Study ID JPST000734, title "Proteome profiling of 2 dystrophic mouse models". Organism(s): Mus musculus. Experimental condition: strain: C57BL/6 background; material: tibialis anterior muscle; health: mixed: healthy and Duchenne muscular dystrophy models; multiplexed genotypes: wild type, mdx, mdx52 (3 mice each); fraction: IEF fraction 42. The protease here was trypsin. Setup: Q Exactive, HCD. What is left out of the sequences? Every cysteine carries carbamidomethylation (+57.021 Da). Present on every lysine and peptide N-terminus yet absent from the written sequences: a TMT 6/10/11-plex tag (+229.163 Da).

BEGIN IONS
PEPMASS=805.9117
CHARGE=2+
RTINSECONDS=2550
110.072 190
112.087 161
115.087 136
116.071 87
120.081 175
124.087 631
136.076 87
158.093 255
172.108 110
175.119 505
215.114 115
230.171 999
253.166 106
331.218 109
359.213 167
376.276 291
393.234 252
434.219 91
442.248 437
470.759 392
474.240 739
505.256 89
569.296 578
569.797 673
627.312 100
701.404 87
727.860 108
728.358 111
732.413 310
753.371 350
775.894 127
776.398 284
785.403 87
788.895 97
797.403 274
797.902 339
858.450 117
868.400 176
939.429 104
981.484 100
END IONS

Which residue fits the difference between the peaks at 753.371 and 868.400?
The spacing of 115.029 matches aspartate (D), whose residue mass is 115.027.

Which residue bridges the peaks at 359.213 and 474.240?
A difference of 115.027 is observed; it matches aspartate (D), residue mass 115.027.

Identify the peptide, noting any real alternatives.
EDLRDTFAAMGR - 0.99

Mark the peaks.
- imm(R-17), 112.087
- imm(F), 120.081
- y1-17, 158.093
- y1, 175.119
- y2-17, 215.114
- tag ion, 230.171
- a1, 331.218
- b1, 359.213
- y4, 434.219
- b2, 474.240
- y5, 505.256
- y10^2, 569.296
- y10^2 iso1, 569.797
- y7, 753.371
- precursor-17^2, 797.403
- precursor-17^2 iso1, 797.902
- b5, 858.450
- y8, 868.400

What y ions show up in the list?
y1, y4, y5, y7, y8 and y10.

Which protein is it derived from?
Myosin regulatory light chain 11 (Myl11, P97457), residues 48 to 59 (other genes whose proteins hold it: 1).